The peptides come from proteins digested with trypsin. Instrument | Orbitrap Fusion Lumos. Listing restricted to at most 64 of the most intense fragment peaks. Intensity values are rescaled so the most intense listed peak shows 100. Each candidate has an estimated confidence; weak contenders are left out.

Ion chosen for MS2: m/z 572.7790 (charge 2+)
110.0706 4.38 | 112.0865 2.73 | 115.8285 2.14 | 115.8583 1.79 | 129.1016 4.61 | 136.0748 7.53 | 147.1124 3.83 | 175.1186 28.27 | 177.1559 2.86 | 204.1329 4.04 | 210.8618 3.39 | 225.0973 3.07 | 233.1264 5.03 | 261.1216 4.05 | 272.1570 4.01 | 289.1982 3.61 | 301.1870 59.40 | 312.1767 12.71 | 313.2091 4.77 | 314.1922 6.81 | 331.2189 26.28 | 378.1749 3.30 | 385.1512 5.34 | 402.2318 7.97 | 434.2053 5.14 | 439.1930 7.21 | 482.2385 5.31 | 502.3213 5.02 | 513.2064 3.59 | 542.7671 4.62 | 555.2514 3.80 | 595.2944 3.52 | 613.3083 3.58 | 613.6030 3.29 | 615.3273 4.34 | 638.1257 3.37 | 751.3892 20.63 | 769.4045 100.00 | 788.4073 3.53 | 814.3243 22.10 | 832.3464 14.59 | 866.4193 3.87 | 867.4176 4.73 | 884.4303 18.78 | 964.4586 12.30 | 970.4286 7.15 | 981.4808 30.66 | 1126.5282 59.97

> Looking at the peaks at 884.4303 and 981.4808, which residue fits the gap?
That is a gap of 97.0505, so it matches proline (P) (residue mass 97.0528).

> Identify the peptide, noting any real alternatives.
YPDHSVDRR (near certain, 99%)

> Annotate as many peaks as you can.
* 110.0706 = H immonium
* 112.0865 = R-NH3 immonium
* 136.0748 = Y immonium
* 175.1186 = y1
* 225.0973 = HS internal
* 233.1264 = a2
* 261.1216 = b2
* 313.2091 = y2-H2O
* 314.1922 = y2-NH3
* 331.2189 = y2
* 434.2053 = y7-NH3²⁺
* 439.1930 = DHSV internal
* 482.2385 = y8-H2O²⁺
* 513.2064 = b4
* 751.3892 = y6-H2O
* 769.4045 = y6
* 814.3243 = b7
* 866.4193 = y7-H2O
* 884.4303 = y7
* 964.4586 = y8-NH3
* 970.4286 = b8
* 981.4808 = y8

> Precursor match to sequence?
The calculated m/z is 572.7783, so the error is +1.2 ppm.

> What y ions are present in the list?
y1, y2, y6, y7 and y8.

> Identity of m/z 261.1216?
The ion b2 gives the peak at m/z 261.1216; it corresponds to the first 2 residues (YP), charge 1+.

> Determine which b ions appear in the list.
b2, b4, b7 and b8.